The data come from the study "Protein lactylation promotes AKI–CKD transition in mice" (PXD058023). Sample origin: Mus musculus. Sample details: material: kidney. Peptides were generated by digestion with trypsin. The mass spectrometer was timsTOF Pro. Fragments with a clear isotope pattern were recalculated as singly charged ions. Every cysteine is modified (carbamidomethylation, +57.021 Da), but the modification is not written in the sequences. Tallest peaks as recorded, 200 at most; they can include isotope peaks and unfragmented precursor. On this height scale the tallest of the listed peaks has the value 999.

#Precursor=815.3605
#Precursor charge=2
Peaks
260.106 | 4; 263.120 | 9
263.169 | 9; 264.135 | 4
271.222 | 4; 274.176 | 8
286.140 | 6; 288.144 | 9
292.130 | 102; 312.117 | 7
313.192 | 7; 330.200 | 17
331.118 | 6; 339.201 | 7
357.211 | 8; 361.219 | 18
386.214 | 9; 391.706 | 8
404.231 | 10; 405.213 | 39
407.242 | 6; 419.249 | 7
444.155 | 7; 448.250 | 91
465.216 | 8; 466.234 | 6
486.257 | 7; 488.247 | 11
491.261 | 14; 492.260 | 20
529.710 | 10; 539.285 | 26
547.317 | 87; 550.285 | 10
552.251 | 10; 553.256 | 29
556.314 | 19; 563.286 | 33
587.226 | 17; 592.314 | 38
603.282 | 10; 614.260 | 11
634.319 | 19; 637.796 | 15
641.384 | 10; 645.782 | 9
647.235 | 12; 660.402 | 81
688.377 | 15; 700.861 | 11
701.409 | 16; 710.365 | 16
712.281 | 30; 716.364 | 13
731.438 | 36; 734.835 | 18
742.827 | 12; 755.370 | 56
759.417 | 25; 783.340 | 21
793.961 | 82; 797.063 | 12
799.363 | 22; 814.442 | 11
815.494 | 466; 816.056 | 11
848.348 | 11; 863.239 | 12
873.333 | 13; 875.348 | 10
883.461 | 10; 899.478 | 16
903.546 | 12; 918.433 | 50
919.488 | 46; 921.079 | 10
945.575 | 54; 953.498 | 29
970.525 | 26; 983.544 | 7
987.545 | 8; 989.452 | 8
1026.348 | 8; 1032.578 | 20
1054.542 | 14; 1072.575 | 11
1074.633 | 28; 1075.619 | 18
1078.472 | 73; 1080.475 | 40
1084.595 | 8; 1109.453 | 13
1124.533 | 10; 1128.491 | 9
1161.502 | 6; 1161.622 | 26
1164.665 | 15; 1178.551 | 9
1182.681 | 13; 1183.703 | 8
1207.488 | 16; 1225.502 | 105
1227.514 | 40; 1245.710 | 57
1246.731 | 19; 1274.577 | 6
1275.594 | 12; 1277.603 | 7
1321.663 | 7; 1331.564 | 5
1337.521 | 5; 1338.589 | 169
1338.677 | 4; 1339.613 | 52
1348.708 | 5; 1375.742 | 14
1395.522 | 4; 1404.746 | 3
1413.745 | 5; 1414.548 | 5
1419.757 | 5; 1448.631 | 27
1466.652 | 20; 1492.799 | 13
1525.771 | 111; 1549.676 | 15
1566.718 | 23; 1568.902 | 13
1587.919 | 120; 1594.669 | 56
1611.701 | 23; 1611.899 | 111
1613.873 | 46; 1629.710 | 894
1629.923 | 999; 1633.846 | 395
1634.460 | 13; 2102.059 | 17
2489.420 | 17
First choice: YQLM[+15.9949]CYYTSWAK
ID confidence: 0.90
Not ruled out: none in contention
Modifications: oxidation on M4 | Theoretical neutral mass: 1628.7003 Da | Intensity explained: 28% | Cleavages seen: 9 of 11 | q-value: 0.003
Peaks accounted for: 1629.710 -> precursor, 1338.589 -> y10, 1225.502 -> y9, 292.130 -> b2, 1078.472 -> y8, 755.370 -> y6, 918.433 -> y7, 405.213 -> b3, 592.314 -> y5, 712.281 -> b5, 1448.631 -> y11-H2O, 1466.652 -> y11, 1207.488 -> y9-H2O, 491.261 -> y4, 875.348 -> b6, 404.231 -> y3, 552.251 -> b4, 1161.502 -> y9-CH4SO, 1395.522 -> b10-NH3, 264.135 -> a2